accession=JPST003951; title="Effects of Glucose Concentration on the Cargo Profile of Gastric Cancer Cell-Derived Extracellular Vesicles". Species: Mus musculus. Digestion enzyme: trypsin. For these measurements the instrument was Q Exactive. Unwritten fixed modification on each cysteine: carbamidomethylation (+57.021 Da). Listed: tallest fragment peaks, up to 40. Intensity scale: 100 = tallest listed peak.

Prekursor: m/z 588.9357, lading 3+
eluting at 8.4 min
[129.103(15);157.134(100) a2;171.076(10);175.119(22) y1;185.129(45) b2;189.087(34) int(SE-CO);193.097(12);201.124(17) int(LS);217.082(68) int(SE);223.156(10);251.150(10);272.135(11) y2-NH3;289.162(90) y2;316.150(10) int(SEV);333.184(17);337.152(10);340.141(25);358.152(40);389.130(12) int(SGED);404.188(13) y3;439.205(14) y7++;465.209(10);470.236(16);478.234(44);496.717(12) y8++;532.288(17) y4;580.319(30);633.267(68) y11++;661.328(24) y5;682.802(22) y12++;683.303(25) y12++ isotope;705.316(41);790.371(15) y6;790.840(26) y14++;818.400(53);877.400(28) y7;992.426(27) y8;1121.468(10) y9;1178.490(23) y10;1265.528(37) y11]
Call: ALSEVSGEDSEEKDNR
Match confidence: confident, 99%
Modifications: none | Calculated monoisotopic mass: 1763.7810 Da | Mass error: +2.4 ppm | Share of listed intensity explained: 69% | Backbone bonds with an ion: 13 of 15 | Protein match: Volume-regulated anion channel subunit LRRC8C (Lrrc8c, Q8R502) | Location: 174-189